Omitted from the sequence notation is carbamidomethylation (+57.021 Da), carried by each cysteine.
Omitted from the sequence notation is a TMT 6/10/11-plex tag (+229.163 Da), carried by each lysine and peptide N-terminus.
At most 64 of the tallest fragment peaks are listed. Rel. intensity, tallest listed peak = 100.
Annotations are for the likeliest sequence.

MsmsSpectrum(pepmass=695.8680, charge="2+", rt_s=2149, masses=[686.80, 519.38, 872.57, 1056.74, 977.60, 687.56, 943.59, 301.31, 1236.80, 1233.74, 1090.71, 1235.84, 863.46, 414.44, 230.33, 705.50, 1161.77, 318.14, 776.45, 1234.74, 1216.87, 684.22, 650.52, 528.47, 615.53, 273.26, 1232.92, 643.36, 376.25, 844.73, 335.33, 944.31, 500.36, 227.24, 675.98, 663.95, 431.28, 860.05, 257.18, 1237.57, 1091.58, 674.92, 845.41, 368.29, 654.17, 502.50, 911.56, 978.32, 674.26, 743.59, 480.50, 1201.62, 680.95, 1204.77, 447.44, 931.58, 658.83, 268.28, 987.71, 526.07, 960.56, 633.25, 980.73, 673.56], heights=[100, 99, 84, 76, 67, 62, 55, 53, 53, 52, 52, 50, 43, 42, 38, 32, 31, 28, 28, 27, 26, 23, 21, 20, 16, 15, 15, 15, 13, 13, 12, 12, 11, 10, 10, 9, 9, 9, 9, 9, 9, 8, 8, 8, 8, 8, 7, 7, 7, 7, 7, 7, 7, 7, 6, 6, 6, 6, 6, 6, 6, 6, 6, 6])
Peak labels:
mz,ion
273.26,a1
301.31,b1
335.33,y2
414.44,b2
431.28,y3-NH3
480.50,y9-H2O^2
500.36,a3
502.50,y4-NH3
519.38,y4
528.47,b3
615.53,b4
686.80,parent-H2O^2
705.50,y6
743.59,b6
776.45,y7
863.46,y8
872.57,b7
943.59,b8
960.56,y9-NH3
977.60,y9
1056.74,b9
1090.71,y10
1091.58,y10+i
1216.87,b10
Peptide call: ALNSAGEAICR (prob. 99%)
Molecular formula: C54[13C]4H100N17[15N]O19S
Calculated mass: 1389.7237 Da
Precursor mass error: -1.6 ppm
Explained intensity: 58%
Bond coverage: 10 of 10
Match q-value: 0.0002

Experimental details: Sample organism: Mus musculus. Digestion was done with trypsin. Setup: Orbitrap Fusion, CID. The fragment scans are low resolution (about ±0.5 m/z).